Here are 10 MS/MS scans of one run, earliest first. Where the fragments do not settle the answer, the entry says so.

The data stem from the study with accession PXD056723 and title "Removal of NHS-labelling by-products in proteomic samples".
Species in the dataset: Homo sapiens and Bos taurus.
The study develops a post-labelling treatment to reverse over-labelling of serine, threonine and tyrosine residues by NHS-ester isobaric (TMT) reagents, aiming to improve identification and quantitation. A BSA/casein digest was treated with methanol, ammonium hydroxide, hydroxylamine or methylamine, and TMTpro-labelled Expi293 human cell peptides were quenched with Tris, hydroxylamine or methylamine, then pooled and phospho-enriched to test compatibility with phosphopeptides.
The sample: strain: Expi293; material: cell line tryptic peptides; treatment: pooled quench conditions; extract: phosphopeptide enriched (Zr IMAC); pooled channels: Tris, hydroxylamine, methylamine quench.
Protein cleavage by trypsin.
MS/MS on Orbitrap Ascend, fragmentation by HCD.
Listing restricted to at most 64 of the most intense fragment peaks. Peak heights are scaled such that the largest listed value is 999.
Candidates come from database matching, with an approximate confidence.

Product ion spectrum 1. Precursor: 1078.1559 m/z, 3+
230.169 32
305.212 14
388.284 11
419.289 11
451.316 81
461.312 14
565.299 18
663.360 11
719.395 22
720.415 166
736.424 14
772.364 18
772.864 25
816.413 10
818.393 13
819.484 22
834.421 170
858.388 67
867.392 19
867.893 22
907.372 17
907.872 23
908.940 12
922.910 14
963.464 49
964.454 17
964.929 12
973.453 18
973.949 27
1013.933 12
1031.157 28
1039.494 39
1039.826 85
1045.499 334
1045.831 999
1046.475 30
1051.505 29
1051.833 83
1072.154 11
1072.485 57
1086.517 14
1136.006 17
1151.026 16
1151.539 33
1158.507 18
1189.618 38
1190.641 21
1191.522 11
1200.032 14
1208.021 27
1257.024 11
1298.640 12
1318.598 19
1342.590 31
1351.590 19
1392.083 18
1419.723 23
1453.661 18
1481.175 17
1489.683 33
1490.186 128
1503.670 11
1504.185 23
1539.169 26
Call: (+304.21)-REEDEPEERS(+79.97)GDETPGSEVPGDK(+304.21) (confidence 0.99)
Modifications: a TMTpro tag on the N-terminus, phosphorylation on S10 and a TMTpro tag on K23
Error: -7.5 ppm
Cleavages seen: 10 of 22
Stretches of unproven order: P6-E8, R9-D12, E13-T14, P15-E18, P20-D22
What each peak is: {"intact tag": 305.212, "y(1)": 451.316, "b(1)": 461.312, "b(3)": 719.395, "y(4)": 720.415, "b(10)-H3PO4++": 772.364, "b(10)-H3PO4++ isotope": 772.864, "b(4)-H2O": 816.413, "y(5)": 819.484, "b(4)": 834.421, "b(12)-H3PO4++": 858.388, "b(12)++": 907.372, "b(12)++ isotope": 907.872, "y(15)-H3PO4++": 908.940, "b(13)-H3PO4++": 922.910, "b(5)": 963.464, "y(16)-NH3++": 1013.933, "prec-H3PO4+++": 1045.499, "prec-H3PO4+++ isotope": 1045.831, "prec-H2O+++": 1072.154, "prec-NH3+++": 1072.485, "y(18)-H3PO4++": 1086.517, "y(19)-H3PO4++": 1151.026, "b(18)-H3PO4++": 1158.507, "y(9)": 1189.618, "y(19)++": 1200.032, "b(19)++": 1257.024, "b(8)": 1318.598, "b(22)-H3PO4++": 1342.590, "y(11)": 1419.723}

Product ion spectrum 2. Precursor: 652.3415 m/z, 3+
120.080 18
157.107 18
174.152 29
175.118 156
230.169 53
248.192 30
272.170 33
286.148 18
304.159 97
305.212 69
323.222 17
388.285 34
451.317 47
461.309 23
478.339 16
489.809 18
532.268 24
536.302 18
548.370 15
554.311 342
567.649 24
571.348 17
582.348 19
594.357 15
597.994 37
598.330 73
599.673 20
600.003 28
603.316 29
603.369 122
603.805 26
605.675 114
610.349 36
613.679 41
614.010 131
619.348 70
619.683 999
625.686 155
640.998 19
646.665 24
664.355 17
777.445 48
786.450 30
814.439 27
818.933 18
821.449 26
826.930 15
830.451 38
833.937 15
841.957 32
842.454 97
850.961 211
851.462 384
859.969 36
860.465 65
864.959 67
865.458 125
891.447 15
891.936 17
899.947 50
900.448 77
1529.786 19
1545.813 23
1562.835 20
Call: (+304.21)-RS(+79.97)FSK(+304.21)EVEER (confidence 0.80); (+304.21)-RSFS(+79.97)K(+304.21)EVEER (confidence 0.20)
Same sequence; the site is what is uncertain.
What each peak is (best match): {"imm F": 120.080, "y(1)-H2O": 157.107, "y(1)": 175.118, "y(2)-H2O": 286.148, "y(2)": 304.159, "intact tag": 305.212, "b(1)": 461.309, "y(4)": 532.268, "prec-H3PO4+++": 619.683, "prec-NH3+++": 646.665, "y(8)++": 664.355, "b(8)-H3PO4++": 777.445, "b(9)-H3PO4++": 841.957}

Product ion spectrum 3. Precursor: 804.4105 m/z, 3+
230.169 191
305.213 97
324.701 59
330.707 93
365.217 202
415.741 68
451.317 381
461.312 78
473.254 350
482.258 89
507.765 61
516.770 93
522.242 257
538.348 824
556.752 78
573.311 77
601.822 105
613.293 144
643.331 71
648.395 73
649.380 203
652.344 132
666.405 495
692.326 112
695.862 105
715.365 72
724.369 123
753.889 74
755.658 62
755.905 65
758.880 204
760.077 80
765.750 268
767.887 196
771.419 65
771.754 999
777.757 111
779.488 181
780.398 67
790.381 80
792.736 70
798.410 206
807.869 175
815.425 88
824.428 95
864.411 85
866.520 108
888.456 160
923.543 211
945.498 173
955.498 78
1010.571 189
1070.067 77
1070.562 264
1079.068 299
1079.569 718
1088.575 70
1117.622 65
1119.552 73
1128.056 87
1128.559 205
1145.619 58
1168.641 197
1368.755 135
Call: (+304.21)-RAQS(+79.97)TDSLGTSGSLQSK(+304.21) (confidence 0.95)
Modifications: a TMTpro tag on the N-terminus, phosphorylation on S4 and a TMTpro tag on K17
Error: -10.5 ppm
Cleavages seen: 11 of 16
Stretches of unproven order: A2-Q3, S4-D6, S7-L8, G9-T10
What each peak is: {"intact tag": 305.213, "y(3)-H2O++": 324.701, "b(3)++": 330.707, "b(4)-H3PO4++": 365.217, "b(5)-H3PO4++": 415.741, "y(1)": 451.317, "b(1)": 461.312, "b(6)-H3PO4++": 473.254, "b(7)-H3PO4++": 516.770, "b(6)++": 522.242, "y(2)": 538.348, "b(7)-H2O++": 556.752, "b(8)-H3PO4++": 573.311, "b(9)-H3PO4++": 601.822, "b(8)-H2O++": 613.293, "y(3)-H2O": 648.395, "y(3)-NH3": 649.380, "b(10)-H3PO4++": 652.344, "y(3)": 666.405, "b(10)-H2O++": 692.326, "b(11)-H3PO4++": 695.862, "b(12)-H3PO4++": 724.369, "b(13)-H3PO4++": 767.887, "prec-H3PO4+++": 771.754, "y(4)": 779.488, "prec-H2O+++": 798.410, "b(13)-H2O++": 807.869, "b(14)-H3PO4++": 824.428, "b(14)-H2O++": 864.411, "y(5)": 866.520, "b(15)-H3PO4++": 888.456, "y(6)": 923.543, "b(6)-H3PO4": 945.498, "y(7)": 1010.571, "b(8)-H3PO4": 1145.619, "y(9)": 1168.641, "y(11)": 1368.755}

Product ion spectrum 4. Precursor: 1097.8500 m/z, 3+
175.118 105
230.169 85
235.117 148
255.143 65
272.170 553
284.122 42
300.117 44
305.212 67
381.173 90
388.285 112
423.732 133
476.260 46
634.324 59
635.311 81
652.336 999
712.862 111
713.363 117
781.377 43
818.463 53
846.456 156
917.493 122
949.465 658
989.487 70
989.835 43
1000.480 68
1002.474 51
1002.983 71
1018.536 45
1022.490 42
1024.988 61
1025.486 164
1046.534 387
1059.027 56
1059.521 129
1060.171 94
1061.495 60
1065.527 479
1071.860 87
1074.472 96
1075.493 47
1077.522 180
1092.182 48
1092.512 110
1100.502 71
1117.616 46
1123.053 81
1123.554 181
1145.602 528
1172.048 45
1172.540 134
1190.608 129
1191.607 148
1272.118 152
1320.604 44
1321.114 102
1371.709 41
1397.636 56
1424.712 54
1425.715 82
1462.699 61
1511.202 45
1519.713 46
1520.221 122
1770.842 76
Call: (+42.01)-ADANK(+304.21)AEVPGATGGDS(+79.97)PHLQPAEPPGEPR (confidence 0.85); (+42.01)-ADANK(+304.21)AEVPGAT(+79.97)GGDSPHLQPAEPPGEPR (confidence 0.05)
Same sequence; the site is what is uncertain.
Modifications: acetylation on the N-terminus, a TMTpro tag on K5 and phosphorylation on S16
Error: -7.5 ppm
Cleavages seen: 14 of 28
Stretches of unproven order: D2-A3, N4-K5, P9-S16, P17-H18, P21-A22, P24-E27
What each peak is (best match): {"y(1)": 175.118, "int. PH": 235.117, "y(2)-NH3": 255.143, "y(2)": 272.170, "int. PGE": 284.122, "b(3)": 300.117, "intact tag": 305.212, "int. EPPG": 381.173, "b(5)++": 423.732, "int. PHLQ": 476.260, "y(6)-H2O": 634.324, "y(6)-NH3": 635.311, "y(6)": 652.336, "y(13)++": 712.862, "y(13)++ isotope": 713.363, "y(7)": 781.377, "a(5)": 818.463, "b(5)": 846.456, "b(6)": 917.493, "y(9)": 949.465, "b(18)-H3PO4++": 1002.474, "b(18)-H3PO4++ isotope": 1002.983, "a(7)": 1018.536, "y(21)-H3PO4++": 1024.988, "b(7)": 1046.534, "b(19)-H3PO4++": 1059.027, "y(10)-H2O": 1059.521, "y(28)+++": 1060.171, "y(10)": 1077.522, "prec-NH3+++": 1092.182, "prec-NH3+++ isotope": 1092.512, "b(20)-H3PO4++": 1123.053, "b(20)-H3PO4++ isotope": 1123.554, "b(8)": 1145.602, "b(20)++": 1172.048, "y(11)": 1190.608, "y(11) isotope": 1191.607, "b(23)++": 1320.604, "b(23)++ isotope": 1321.114, "y(13)": 1424.712, "y(13) isotope": 1425.715}

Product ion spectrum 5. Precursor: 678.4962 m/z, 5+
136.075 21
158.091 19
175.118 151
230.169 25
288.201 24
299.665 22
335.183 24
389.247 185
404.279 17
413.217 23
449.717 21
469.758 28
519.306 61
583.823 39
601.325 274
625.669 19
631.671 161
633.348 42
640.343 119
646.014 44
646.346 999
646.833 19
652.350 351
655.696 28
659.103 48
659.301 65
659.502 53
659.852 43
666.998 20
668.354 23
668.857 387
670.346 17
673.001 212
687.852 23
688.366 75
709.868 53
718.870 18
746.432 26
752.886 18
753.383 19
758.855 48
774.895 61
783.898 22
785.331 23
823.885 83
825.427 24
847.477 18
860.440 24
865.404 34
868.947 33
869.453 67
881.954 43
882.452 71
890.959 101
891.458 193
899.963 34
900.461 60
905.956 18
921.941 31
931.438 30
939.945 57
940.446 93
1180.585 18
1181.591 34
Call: (+304.21)-S(+79.97)HSANDSEEFFREDDGGADLHNATNLR (confidence 0.70); (+304.21)-SHS(+79.97)ANDSEEFFREDDGGADLHNATNLR (confidence 0.20)
Same sequence; the site is what is uncertain.
What each peak is (best match): {"y(1)-NH3": 158.091, "y(1)": 175.118, "y(2)": 288.201, "b(3)-H3PO4++": 299.665, "b(4)-H3PO4++": 335.183, "y(7)++": 413.217, "b(6)-H3PO4++": 449.717, "y(8)++": 469.758, "y(6)": 688.366, "y(7)": 825.427, "y(11)": 1181.591}

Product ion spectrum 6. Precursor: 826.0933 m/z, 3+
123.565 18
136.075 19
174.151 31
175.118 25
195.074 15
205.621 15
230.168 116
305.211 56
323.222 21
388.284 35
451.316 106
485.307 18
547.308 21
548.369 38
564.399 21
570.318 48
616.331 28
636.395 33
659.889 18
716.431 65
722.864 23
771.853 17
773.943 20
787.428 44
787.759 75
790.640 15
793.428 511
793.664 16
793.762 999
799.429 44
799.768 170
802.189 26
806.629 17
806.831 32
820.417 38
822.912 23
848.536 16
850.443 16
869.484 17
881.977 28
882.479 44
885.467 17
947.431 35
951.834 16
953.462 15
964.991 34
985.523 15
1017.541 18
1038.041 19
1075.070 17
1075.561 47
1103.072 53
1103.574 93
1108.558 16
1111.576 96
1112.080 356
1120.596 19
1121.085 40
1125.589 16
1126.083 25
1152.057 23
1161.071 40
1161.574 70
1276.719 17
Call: (+304.21)-NQS(+79.97)SEDILRDAQVANK(+304.21) (confidence 0.90); (+304.21)-NQSS(+79.97)EDILRDAQVANK(+304.21) (confidence 0.05)
Same sequence; the site is what is uncertain.
Modifications: a TMTpro tag on the N-terminus, phosphorylation on S3 and a TMTpro tag on K16
Error: -1.4 ppm
Cleavages seen: 8 of 15
Stretches of unproven order: N1-Q2, S4-E5, L8-D10, A11-V13, A14-N15
What each peak is (best match): {"intact tag": 305.211, "y(1)": 451.316, "b(2)": 547.308, "b(3)-H3PO4": 616.331, "y(3)": 636.395, "y(9)++": 659.889, "y(10)++": 716.431, "b(10)-H3PO4++": 722.864, "b(10)++": 771.853, "y(11)++": 773.943, "prec-H3PO4+++": 793.428, "prec-H3PO4+++ isotope": 793.762, "prec-NH3+++": 820.417, "y(13)++": 881.977, "y(13)++ isotope": 882.479, "b(6)-H3PO4": 947.431}

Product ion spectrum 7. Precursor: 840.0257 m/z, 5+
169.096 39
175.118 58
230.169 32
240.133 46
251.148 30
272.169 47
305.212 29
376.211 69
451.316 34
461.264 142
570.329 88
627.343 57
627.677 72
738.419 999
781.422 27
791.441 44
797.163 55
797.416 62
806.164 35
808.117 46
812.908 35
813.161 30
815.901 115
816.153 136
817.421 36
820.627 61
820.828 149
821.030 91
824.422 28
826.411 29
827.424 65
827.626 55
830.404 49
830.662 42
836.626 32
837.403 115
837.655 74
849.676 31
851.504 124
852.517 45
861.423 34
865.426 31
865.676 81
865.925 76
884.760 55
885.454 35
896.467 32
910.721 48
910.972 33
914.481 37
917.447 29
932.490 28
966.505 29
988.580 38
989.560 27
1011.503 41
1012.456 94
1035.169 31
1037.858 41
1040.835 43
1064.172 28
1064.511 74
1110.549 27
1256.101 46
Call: (+304.21)-SS(+79.97)PQLDPLRK(+304.21)S(+79.97)PTM(+15.99)EQAVQTASAHLPAPAAVGR (confidence 0.40); (+304.21)-SS(+79.97)PQLDPLRK(+304.21)SPTM(+15.99)EQAVQTAS(+79.97)AHLPAPAAVGR (confidence 0.20); (+304.21)-S(+79.97)SPQLDPLRK(+304.21)S(+79.97)PTM(+15.99)EQAVQTASAHLPAPAAVGR (confidence 0.15); (+304.21)-S(+79.97)SPQLDPLRK(+304.21)SPTM(+15.99)EQAVQTAS(+79.97)AHLPAPAAVGR (confidence 0.05)
Same sequence; the site is what is uncertain.
What each peak is (best match): {"y(1)": 175.118, "int. APA": 240.133, "intact tag": 305.212, "b(2)-H3PO4": 461.264, "y(6)": 570.329, "y(8)": 738.419, "prec-NH3^5": 836.626, "y(9)": 851.504, "b(6)-H3PO4": 914.481, "b(18)+++": 917.447, "b(6)": 1012.456}

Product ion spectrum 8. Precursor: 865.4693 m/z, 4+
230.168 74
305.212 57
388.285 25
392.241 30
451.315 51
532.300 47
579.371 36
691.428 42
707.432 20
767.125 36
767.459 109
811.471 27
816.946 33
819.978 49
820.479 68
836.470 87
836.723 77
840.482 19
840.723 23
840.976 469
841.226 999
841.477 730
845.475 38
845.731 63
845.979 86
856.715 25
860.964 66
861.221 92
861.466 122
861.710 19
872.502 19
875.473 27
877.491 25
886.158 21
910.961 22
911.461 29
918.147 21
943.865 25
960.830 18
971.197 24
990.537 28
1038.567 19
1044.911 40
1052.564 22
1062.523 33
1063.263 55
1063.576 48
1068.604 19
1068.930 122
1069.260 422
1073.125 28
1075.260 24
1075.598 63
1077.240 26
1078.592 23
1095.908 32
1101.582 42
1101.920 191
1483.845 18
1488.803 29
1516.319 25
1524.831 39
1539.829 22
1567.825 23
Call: (+304.21)-SAS(+79.97)QSSLDK(+304.21)LDQELK(+304.21)EQQK(+304.21) (confidence 0.55); (+304.21)-SASQS(+79.97)SLDK(+304.21)LDQELK(+304.21)EQQK(+304.21) (confidence 0.25); (+304.21)-SASQSS(+79.97)LDK(+304.21)LDQELK(+304.21)EQQK(+304.21) (confidence 0.15)
Same sequence; the site is what is uncertain.
What each peak is (best match): {"intact tag": 305.212, "b(1)": 392.241, "y(1)": 451.315, "b(3)-H3PO4": 532.300, "y(2)": 579.371, "y(6)++": 691.428, "y(3)": 707.432, "y(11)+++": 767.125, "y(8)-NH3++": 811.471, "y(8)++": 819.978, "y(8)++ isotope": 820.479, "y(4)": 836.470, "prec-H3PO4++++": 840.976, "prec-H3PO4++++ isotope": 841.226, "prec-H3PO4++++ 2nd isotope": 841.477, "prec-H2O++++": 860.964, "prec-H2O++++ isotope": 861.221, "prec-H2O++++ 2nd isotope": 861.466, "prec-H2O++++ 3rd isotope": 861.710, "y(9)++": 877.491, "b(11)++": 910.961, "b(11)++ isotope": 911.461, "b(16)+++": 918.147, "y(16)+++": 943.865, "b(17)+++": 960.830, "b(8)-H3PO4": 1062.523}

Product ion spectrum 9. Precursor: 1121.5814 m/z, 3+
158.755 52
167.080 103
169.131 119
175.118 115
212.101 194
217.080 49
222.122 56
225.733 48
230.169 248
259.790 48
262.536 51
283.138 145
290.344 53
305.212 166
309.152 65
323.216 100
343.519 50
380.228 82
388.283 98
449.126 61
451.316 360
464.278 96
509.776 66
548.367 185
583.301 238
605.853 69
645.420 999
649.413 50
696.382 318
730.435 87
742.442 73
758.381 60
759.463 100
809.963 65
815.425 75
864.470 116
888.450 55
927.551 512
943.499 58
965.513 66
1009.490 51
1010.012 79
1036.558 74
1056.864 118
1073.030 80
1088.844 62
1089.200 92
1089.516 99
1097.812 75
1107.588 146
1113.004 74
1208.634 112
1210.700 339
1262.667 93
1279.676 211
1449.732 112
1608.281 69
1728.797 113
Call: (+304.21)-YDIPATAATATS(+79.97)PTPNPVPSVPANPPK(+304.21) (confidence 0.75); (+304.21)-YDIPATAATATSPT(+79.97)PNPVPSVPANPPK(+304.21) (confidence 0.20)
Same sequence; the site is what is uncertain.
What each peak is (best match): {"int. PN": 212.101, "int. PAN": 283.138, "intact tag": 305.212, "int. PNP": 309.152, "y(3)++": 323.216, "y(1)": 451.316, "y(6)++": 464.278, "y(2)": 548.367, "b(2)": 583.301, "y(9)++": 605.853, "y(3)": 645.420, "b(3)": 696.382, "y(4)": 759.463, "b(5)": 864.470, "y(6)": 927.551, "b(6)": 965.513, "b(7)": 1036.558, "b(8)": 1107.588, "b(9)": 1208.634, "y(9)": 1210.700, "b(10)": 1279.676, "b(12)-H3PO4": 1449.732}

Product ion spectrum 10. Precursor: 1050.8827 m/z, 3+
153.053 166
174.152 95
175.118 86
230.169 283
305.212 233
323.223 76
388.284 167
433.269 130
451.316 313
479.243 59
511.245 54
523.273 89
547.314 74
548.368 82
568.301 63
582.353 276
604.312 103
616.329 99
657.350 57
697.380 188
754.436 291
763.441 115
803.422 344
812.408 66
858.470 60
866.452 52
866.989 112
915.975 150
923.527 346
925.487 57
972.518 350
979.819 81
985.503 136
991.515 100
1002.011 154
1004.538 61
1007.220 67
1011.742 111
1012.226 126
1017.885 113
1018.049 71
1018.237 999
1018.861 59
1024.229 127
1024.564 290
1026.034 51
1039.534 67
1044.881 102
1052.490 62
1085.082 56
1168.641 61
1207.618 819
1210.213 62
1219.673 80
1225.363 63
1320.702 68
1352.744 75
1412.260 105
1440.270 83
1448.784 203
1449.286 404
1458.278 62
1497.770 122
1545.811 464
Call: (+304.21)-QNS(+79.97)TSLTGK(+304.21)PGALPANLDDMK(+304.21) (confidence 0.65); (+304.21)-QNSTS(+79.97)LTGK(+304.21)PGALPANLDDMK(+304.21) (confidence 0.15); (+304.21)-QNST(+79.97)SLTGK(+304.21)PGALPANLDDMK(+304.21) (confidence 0.15)
Same sequence; the site is what is uncertain.
What each peak is (best match): {"intact tag": 305.212, "b(1)": 433.269, "y(1)": 451.316, "int. PANLD": 511.245, "b(2)": 547.314, "y(2)": 582.353, "y(8)++": 604.312, "b(3)-H3PO4": 616.329, "y(3)": 697.380, "b(9)-H3PO4++": 754.436, "b(9)++": 803.422, "y(4)": 812.408, "b(12)-H3PO4++": 866.989, "b(12)++": 915.975, "b(13)-H3PO4++": 923.527, "y(5)": 925.487, "b(13)++": 972.518, "prec-H3PO4+++": 1018.237, "y(6)": 1039.534, "prec-H2O+++": 1044.881, "y(17)++": 1168.641, "y(8)": 1207.618, "y(9)": 1320.702, "y(12)": 1545.811}